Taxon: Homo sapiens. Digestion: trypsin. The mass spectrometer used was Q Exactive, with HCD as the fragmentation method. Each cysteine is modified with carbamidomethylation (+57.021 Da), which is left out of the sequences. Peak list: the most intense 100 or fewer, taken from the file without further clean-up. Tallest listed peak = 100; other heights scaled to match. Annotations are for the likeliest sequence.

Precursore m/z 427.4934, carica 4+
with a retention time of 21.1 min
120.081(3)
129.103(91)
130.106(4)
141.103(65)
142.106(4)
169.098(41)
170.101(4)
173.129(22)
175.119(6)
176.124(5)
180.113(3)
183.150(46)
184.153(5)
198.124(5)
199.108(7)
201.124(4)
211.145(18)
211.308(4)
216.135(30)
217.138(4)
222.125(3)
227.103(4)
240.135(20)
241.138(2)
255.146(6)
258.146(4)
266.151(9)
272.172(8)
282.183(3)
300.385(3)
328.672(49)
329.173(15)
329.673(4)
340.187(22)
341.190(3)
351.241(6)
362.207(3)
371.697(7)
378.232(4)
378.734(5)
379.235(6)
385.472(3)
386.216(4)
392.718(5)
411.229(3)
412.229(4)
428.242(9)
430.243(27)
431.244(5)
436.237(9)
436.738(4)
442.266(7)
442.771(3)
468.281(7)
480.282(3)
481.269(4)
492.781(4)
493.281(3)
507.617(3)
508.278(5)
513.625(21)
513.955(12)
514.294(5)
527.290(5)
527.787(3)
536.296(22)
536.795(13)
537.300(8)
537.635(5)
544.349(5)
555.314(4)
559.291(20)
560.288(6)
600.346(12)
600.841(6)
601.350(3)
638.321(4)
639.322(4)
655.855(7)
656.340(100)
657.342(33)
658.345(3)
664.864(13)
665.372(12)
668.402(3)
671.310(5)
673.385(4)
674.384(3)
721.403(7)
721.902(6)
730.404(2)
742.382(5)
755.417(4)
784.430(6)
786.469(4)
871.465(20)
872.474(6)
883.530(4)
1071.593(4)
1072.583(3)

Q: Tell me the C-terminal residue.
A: R, that is, arginine.

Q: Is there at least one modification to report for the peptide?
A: The answer is no.

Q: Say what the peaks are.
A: {"175.12": "y1", "272.17": "y2", "430.24": "y4", "559.29": "y5", "656.34": "y6", "328.67": "y6++", "784.43": "y7", "392.72": "y7++", "871.47": "y8", "436.24": "y8++", "492.78": "y9++", "1071.59": "y10", "536.30": "y10++", "600.35": "y11++", "664.86": "y12++", "721.40": "y13++", "481.27": "y13+++", "513.63": "y14+++", "385.47": "y14++++", "169.10": "b2", "266.15": "b3", "379.24": "b4", "508.28": "b5", "362.21": "b7++", "255.15": "y2-NH3", "412.23": "y4-H2O", "527.29": "y10-H2O++", "655.86": "y12-H2O++", "141.10": "a2", "351.24": "a4", "480.28": "a5", "173.13": "int(SI-CO)", "183.15": "int(PI-CO)", "198.12": "int(KS-H2O)", "199.11": "int(TP)", "201.12": "int(SI)", "211.15": "int(PI)", "216.14": "int(KS)", "227.10": "int(PE)", "240.14": "int(EK-H2O)", "258.15": "int(EK)", "282.18": "int(API)", "340.19": "int(PIE)", "411.23": "int(APIE)", "468.28": "int(PIEK)", "555.31": "int(PIEKS)", "668.40": "int(PIEKSI)", "142.11": "a2 isotope", "170.10": "b2 isotope", "184.15": "int(PI-CO) isotope", "217.14": "int(KS) isotope", "241.14": "int(EK-H2O) isotope", "329.17": "y6++ isotope", "329.67": "y6++ 2nd isotope", "341.19": "int(PIE) isotope", "431.24": "y4 isotope", "436.74": "y8++ isotope", "493.28": "y9++ isotope", "513.96": "y14+++ isotope", "514.29": "y14+++ 2nd isotope", "527.79": "y10-H2O++ isotope", "536.80": "y10++ isotope", "537.30": "y10++ 2nd isotope", "657.34": "y6 isotope", "658.35": "y6 2nd isotope", "721.90": "y13++ isotope", "872.47": "y8 isotope"}

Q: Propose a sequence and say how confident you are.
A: PAPIEKSISKPEGTPR
Probability: 0.99